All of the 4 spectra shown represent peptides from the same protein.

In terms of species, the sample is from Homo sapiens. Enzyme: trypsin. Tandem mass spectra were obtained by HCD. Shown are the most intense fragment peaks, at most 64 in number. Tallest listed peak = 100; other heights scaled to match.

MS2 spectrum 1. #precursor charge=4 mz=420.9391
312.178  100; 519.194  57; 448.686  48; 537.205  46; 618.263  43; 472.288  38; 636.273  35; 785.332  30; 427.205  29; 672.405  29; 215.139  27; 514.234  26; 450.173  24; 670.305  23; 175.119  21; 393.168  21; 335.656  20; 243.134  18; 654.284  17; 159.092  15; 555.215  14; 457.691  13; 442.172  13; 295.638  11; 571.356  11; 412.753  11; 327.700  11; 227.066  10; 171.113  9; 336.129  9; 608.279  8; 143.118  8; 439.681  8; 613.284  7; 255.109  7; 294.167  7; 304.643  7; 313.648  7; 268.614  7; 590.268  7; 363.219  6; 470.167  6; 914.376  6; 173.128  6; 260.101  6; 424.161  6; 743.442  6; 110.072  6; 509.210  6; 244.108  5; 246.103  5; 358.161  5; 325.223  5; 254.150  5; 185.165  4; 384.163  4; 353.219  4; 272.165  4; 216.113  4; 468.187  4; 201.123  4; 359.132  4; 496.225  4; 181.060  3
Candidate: ESHGGSVLQ[+0.9840]DGWDHR - 99%
Assigned peaks: 110.072 is imm. H | 159.092 is imm. W | 175.119 is y1 | 215.139 is int LQ[+0.9840]-CO | 216.113 is int GW-CO | 243.134 is int LQ[+0.9840] | 244.108 is int GW | 294.167 is y2-H2O | 312.178 is y2 | 335.656 is y5 2+ | 336.129 is b3-H2O | 358.161 is int LQ[+0.9840]D | 359.132 is int DGW | 384.163 is y6-H2O 2+ | 393.168 is y6 2+ | 427.205 is y3 | 448.686 is y7-H2O 2+ | 450.173 is b5-H2O | 457.691 is y7 2+ | 468.187 is b5 | 514.234 is y8 2+ | 537.205 is b6-H2O | 555.215 is b6 | 613.284 is y4 | 636.273 is b7-H2O | 654.284 is b7 | 670.305 is y5 | 785.332 is y6 | 914.376 is y7

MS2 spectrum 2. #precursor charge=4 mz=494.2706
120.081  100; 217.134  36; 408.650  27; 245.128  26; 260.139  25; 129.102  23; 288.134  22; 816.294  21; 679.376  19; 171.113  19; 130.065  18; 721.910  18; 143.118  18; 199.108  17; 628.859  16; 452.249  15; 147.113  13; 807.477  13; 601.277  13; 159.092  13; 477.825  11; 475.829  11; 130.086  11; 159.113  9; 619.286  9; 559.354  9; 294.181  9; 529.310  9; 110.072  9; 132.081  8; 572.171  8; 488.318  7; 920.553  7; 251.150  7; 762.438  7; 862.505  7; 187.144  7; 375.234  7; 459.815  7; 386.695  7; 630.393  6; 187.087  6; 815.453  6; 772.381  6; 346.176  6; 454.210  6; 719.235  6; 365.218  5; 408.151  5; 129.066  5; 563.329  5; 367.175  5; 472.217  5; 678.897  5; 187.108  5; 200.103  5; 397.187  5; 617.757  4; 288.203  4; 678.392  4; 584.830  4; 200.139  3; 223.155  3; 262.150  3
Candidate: FPTWSVAQHLKGGLSAFK - 99%
Assigned peaks: 110.072 is imm. H | 120.081 is imm. F | 129.102 is y1-H2O | 130.086 is y1-NH3 | 143.118 is int VA-CO | 147.113 is y1 | 159.092 is imm. W | 159.113 is int SV-CO | 171.113 is int VA | 187.108 is int SV | 199.108 is int PT | 200.103 is int AQ | 217.134 is a2 | 223.155 is int HL-CO | 245.128 is b2 | 251.150 is int HL | 260.139 is int TW-CO | 288.134 is int TW | 294.181 is y2 | 346.176 is b3 | 365.218 is y3 | 452.249 is y4 | 472.217 is int PTWS | 529.310 is y10 2+ | 584.830 is y11-NH3 2+ | 601.277 is b5-H2O | 619.286 is b5 | 628.859 is y12 2+ | 678.392 is y13 2+ | 678.897 is y13 2+ M+1 | 679.376 is y7 | 721.910 is y14 2+ | 807.477 is y8 | 920.553 is y9

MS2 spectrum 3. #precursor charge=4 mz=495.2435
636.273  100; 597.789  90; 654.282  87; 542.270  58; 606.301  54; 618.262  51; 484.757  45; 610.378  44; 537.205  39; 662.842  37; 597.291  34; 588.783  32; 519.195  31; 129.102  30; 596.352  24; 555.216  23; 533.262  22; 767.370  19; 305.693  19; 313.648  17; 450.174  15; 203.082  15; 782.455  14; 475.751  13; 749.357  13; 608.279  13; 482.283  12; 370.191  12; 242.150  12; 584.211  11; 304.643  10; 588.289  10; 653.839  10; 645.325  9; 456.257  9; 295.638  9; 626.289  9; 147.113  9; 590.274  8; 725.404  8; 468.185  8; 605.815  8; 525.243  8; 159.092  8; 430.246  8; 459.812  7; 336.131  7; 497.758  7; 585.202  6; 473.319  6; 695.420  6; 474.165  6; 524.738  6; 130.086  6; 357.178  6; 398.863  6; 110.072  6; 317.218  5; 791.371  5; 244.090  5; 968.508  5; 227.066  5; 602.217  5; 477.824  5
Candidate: ESHGGSVLQDGWDHRGLK - 99%
Assigned peaks: 110.072 is imm. H | 129.102 is y1-H2O | 130.086 is y1-NH3 | 147.113 is y1 | 159.092 is imm. W | 242.150 is int LQ | 305.693 is y5 2+ | 317.218 is y3 | 336.131 is b3-H2O | 357.178 is int LQD | 450.174 is b5-H2O | 468.185 is b5 | 473.319 is y4 | 474.165 is int DGWD | 475.751 is y8-H2O 2+ | 484.757 is y8 2+ | 533.262 is y9-H2O 2+ | 537.205 is b6-H2O | 542.270 is y9 2+ | 555.216 is b6 | 597.291 is y10-H2O 2+ | 597.789 is y10-NH3 2+ | 606.301 is y10 2+ | 610.378 is y5 | 626.289 is a7 | 636.273 is b7-H2O | 653.839 is y11-H2O 2+ | 654.282 is b7 | 662.842 is y11 2+ | 725.404 is y6 | 749.357 is b8-H2O | 767.370 is b8 | 968.508 is y8

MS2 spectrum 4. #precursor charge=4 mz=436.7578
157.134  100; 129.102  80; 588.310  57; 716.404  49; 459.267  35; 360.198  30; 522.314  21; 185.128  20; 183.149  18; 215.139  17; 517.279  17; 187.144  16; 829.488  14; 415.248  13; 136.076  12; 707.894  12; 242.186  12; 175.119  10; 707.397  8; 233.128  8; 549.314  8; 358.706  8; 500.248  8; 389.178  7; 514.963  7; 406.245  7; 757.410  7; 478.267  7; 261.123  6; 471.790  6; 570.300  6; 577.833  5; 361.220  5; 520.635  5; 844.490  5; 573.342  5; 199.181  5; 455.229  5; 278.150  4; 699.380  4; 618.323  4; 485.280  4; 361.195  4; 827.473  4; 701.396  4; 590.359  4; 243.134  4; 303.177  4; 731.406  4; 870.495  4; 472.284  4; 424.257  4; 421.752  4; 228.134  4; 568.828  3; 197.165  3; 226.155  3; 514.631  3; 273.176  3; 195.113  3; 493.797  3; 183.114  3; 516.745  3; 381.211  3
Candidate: AIKPYQTLIKEVGQR - 99%
Assigned peaks: 136.076 is imm. Y | 157.134 is a2 | 175.119 is y1 | 185.128 is b2 | 187.144 is int TL-CO | 215.139 is int TL | 226.155 is int KP | 233.128 is int PY-CO | 242.186 is int IK | 261.123 is int PY | 303.177 is y2 | 358.706 is y6 2+ | 360.198 is y3 | 406.245 is y7-H2O 2+ | 415.248 is y7 2+ | 459.267 is y4 | 471.790 is y8 2+ | 517.279 is int KPYQ | 520.635 is y13 3+ | 522.314 is y9 2+ | 570.300 is y5-H2O | 573.342 is b5 | 577.833 is y10-NH3 2+ | 588.310 is y5 | 699.380 is y6-NH3 | 701.396 is b6 | 707.397 is y12-H2O 2+ | 707.894 is y12-NH3 2+ | 716.404 is y6 | 829.488 is y7

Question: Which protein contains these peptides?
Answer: Lysozyme g-like protein 2 (LYG2, Q86SG7).

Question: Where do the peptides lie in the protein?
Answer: AIKPYQTLIKEVGQR (76-90), ESHGGSVLQDGWDHR (105-119), ESHGGSVLQDGWDHRGLK (105-122), FPTWSVAQHLKGGLSAFK (163-180).

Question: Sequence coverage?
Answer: 51 of 212 amino acid residues (24%).